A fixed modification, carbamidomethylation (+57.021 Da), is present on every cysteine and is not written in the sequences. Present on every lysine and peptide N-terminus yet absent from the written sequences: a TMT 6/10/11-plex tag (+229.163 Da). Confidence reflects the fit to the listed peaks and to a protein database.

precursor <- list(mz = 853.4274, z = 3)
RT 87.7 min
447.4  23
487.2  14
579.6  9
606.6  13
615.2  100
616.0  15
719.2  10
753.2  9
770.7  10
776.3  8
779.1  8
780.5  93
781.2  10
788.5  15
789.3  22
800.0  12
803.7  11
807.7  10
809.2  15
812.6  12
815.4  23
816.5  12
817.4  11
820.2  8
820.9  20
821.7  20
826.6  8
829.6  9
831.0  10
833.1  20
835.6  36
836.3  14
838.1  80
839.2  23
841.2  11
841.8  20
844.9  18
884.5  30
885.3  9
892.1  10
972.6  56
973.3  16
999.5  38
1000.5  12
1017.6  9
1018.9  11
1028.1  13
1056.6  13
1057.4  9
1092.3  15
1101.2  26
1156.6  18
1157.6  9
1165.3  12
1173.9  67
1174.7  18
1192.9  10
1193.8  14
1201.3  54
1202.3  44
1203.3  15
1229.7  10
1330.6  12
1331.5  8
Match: QEQPGDDTTEAPQREAEAK
Chance of being right: 0.99
Chemical formula: C100[13C]8H174N28[15N]2O41
Calculated mass: 2557.2662 Da
Error: -2.3 ppm
Bonds covered: 7 of 18
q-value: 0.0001
Observed mass: 2557.260 Da
Fragment assignments:
447.4  23 "y2"
487.2  14 "b2 or y11+++"
579.6  9 "?"
606.6  13 "?"
615.2  100 "y9++"
616.0  15 "?"
719.2  10 "?"
753.2  9 "?"
770.7  10 "?"
776.3  8 "y5"
779.1  8 "?"
780.5  93 "y12++"
781.2  10 "?"
788.5  15 "?"
789.3  22 "?"
800.0  12 "?"
803.7  11 "?"
807.7  10 "?"
809.2  15 "?"
812.6  12 "?"
815.4  23 "?"
816.5  12 "?"
817.4  11 "?"
820.2  8 "?"
820.9  20 "?"
821.7  20 "?"
826.6  8 "?"
829.6  9 "?"
831.0  10 "?"
833.1  20 "?"
835.6  36 "?"
836.3  14 "?"
838.1  80 "y13++"
839.2  23 "?"
841.2  11 "?"
841.8  20 "?"
844.9  18 "?"
884.5  30 "b6"
885.3  9 "b6 13C"
892.1  10 "b14++"
972.6  56 "y16++"
973.3  16 "?"
999.5  38 "b7"
1000.5  12 "b7 13C"
1017.6  9 "?"
1018.9  11 "?"
1028.1  13 "?"
1056.6  13 "b17++"
1057.4  9 "?"
1092.3  15 "b18++ or y18-H2O++"
1101.2  26 "y18++"
1156.6  18 "?"
1157.6  9 "?"
1165.3  12 "?"
1173.9  67 "?"
1174.7  18 "?"
1192.9  10 "?"
1193.8  14 "?"
1201.3  54 "?"
1202.3  44 "?"
1203.3  15 "?"
1229.7  10 "?"
1330.6  12 "b10"
1331.5  8 "b10 13C"

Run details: In terms of species, the sample is from Rattus norvegicus. Sample conditions: strain: Han Wistar (RjHan:WI); time: 12 weeks on diet; diet: CDAA and CSAA animals mixed in one TMT plex. The protein sample was treated with trypsin for digestion. Peptides were fragmented with CID and the spectra were recorded on Orbitrap Fusion Lumos. The fragment scans are low resolution (about ±0.5 m/z).